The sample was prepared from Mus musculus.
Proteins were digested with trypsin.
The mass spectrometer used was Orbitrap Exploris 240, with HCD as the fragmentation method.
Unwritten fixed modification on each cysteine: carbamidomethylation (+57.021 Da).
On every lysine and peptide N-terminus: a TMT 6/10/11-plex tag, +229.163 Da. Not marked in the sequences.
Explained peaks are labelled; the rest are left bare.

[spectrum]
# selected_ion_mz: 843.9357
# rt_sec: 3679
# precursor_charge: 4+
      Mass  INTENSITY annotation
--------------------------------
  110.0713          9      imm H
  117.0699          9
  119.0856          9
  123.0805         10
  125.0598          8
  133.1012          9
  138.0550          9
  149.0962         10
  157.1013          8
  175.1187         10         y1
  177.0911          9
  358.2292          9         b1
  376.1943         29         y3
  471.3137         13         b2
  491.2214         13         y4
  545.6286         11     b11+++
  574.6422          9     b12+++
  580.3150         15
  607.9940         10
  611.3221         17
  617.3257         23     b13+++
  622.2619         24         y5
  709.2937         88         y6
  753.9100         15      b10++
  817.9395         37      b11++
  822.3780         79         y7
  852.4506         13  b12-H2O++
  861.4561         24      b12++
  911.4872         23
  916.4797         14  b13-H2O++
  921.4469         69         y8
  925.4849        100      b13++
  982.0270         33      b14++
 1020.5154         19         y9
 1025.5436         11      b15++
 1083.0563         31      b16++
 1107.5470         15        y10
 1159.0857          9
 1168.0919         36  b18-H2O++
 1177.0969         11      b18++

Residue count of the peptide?
27 residues long.

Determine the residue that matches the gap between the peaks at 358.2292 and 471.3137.
The interval measures 113.0845 and matches leucine or isoleucine (L/I), residue mass 113.0841.

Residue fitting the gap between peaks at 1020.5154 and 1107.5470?
That is a gap of 87.0316, so it matches serine (S) (residue mass 87.0320).

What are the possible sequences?
QIHEEEIRELQSQISDTSVVLSMDNSR
Reliability: 99%